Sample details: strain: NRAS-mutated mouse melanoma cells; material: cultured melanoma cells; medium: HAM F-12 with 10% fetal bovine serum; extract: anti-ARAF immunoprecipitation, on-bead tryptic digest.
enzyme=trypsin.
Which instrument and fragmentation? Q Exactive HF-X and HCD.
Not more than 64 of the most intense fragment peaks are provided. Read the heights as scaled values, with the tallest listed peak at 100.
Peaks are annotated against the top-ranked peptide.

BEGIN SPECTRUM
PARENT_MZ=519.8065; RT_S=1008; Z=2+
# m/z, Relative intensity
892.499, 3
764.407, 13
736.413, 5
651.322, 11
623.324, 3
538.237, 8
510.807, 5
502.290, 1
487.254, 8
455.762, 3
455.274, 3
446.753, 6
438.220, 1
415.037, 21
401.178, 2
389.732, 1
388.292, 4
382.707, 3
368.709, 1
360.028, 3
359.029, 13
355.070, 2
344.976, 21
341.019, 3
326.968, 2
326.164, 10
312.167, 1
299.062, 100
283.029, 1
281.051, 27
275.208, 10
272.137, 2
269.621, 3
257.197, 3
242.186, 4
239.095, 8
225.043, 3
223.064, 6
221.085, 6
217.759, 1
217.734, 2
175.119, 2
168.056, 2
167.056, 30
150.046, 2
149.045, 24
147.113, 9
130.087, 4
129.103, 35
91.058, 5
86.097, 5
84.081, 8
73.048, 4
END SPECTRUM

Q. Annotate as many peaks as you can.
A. 84.081 [immonium K-NH3]; 86.097 [immonium L/I]; 129.103 [y1-H2O]; 130.087 [y1-NH3]; 147.113 [y1]; 257.197 [y2-H2O]; 269.621 [b4 2+]; 272.137 [b2]; 275.208 [y2]; 326.164 [b5 2+]; 382.707 [b6 2+]; 388.292 [y3]; 401.178 [b3]; 446.753 [b7 2+]; 538.237 [b4]; 623.324 [a5]; 651.322 [b5]; 736.413 [a6]; 764.407 [b6]; 892.499 [b7]

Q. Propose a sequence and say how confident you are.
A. RDEHLLKK
Confidence in the match: high
Competing matches: none found

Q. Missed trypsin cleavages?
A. 2 in total, after R1 and K7.

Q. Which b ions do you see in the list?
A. b2, b3, b4, b5, b6 and b7.